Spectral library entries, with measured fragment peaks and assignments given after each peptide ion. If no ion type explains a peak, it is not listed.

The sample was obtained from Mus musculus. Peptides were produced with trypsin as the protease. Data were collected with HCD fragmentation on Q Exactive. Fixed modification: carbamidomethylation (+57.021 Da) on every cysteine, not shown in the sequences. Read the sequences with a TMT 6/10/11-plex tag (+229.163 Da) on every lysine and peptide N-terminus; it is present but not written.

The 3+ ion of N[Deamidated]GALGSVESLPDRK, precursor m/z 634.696
Peak: 102.056 / 8 = imm E
Peak: 112.087 / 5 = imm R-NH3
Peak: 230.170 / 100 = intact tag
Peak: 266.692 / 47 = y2 2+
Peak: 345.197 / 24 = b1
Peak: 364.219 / 13 = y4-NH3 2+
Peak: 372.732 / 7 = y4 2+
Peak: 376.276 / 41 = y1
Peak: 402.218 / 9 = b2
Peak: 445.262 / 10 = a3
Peak: 472.791 / 24 = y6 2+
Peak: 473.256 / 24 = b3
Peak: 515.353 / 11 = y2-NH3
Peak: 532.376 / 11 = y2
Peak: 558.345 / 5 = a4
Peak: 586.341 / 15 = b4
Peak: 643.362 / 12 = b5
Peak: 658.871 / 6 = y10 2+
Peak: 712.383 / 17 = b6-H2O
Peak: 727.430 / 23 = y4-NH3
Peak: 730.392 / 22 = b6
Peak: 744.458 / 9 = y4
Peak: 779.444 / 8 = y13 2+
Peak: 779.945 / 9 = y13 2+ 13C
Peak: 829.462 / 11 = b7
Peak: 944.572 / 7 = y6
Peak: 958.501 / 12 = b8
Peak: 1027.527 / 6 = b9-H2O
Peak: 1045.537 / 8 = b9
Chance of being right: 99%

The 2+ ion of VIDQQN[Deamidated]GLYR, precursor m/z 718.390
Peak: 112.087 / 4 = imm R-NH3
Peak: 136.076 / 25 = imm Y
Peak: 157.108 / 2 = y1-H2O
Peak: 158.092 / 11 = y1-NH3
Peak: 175.119 / 35 = y1
Peak: 230.170 / 65 = intact tag
Peak: 301.243 / 25 = a1
Peak: 321.155 / 17 = y2-NH3
Peak: 329.238 / 41 = b1
Peak: 338.182 / 3 = y2
Peak: 414.327 / 3 = a2
Peak: 434.238 / 2 = y3-NH3
Peak: 442.322 / 17 = b2
Peak: 491.261 / 6 = y4-NH3
Peak: 508.287 / 100 = y4
Peak: 557.349 / 45 = b3
Peak: 606.285 / 3 = y5-NH3
Peak: 623.314 / 13 = y5
Peak: 657.415 / 2 = a4
Peak: 685.407 / 9 = b4
Peak: 751.373 / 2 = y6
Peak: 785.473 / 2 = a5
Peak: 813.465 / 7 = b5
Peak: 862.408 / 4 = y7-NH3
Peak: 879.431 / 11 = y7
Peak: 928.492 / 14 = b6
Peak: 985.514 / 6 = b7
Peak: 994.456 / 2 = y8
Peak: 1098.596 / 2 = b8
Peak: 1107.541 / 3 = y9
Chance of being right: 99%

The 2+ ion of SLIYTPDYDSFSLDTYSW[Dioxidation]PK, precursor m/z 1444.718
Peak: 120.081 / 8 = imm F
Peak: 136.076 / 11 = imm Y
Peak: 185.092 / 4 = int. PD-CO
Peak: 213.087 / 9 = int. PD
Peak: 217.082 / 1 = int. DT
Peak: 230.170 / 89 = intact tag
Peak: 233.091 / 1 = int. YS-H2O
Peak: 251.103 / 4 = int. YS
Peak: 265.119 / 1 = int. YT
Peak: 279.098 / 2 = int. DY
Peak: 289.207 / 27 = a1
Peak: 317.202 / 88 = b1
Peak: 376.150 / 2 = int. PDY
Peak: 376.276 / 16 = y1
Peak: 402.291 / 34 = a2
Peak: 412.275 / 13 = b2-H2O
Peak: 430.286 / 100 = b2
Peak: 473.328 / 59 = y2
Peak: 491.177 / 9 = int. PDYD
Peak: 515.375 / 20 = a3
Peak: 543.370 / 77 = b3
Peak: 674.370 / 16 = y3-NH3
Peak: 678.438 / 10 = a4
Peak: 691.396 / 4 = y3
Peak: 706.433 / 36 = b4
Peak: 778.427 / 7 = y4
Peak: 789.469 / 3 = b5-H2O
Peak: 807.481 / 15 = b5
Peak: 941.492 / 3 = y5
Peak: 1019.559 / 3 = b7
Peak: 1042.537 / 5 = y6
Chance of being right: 90%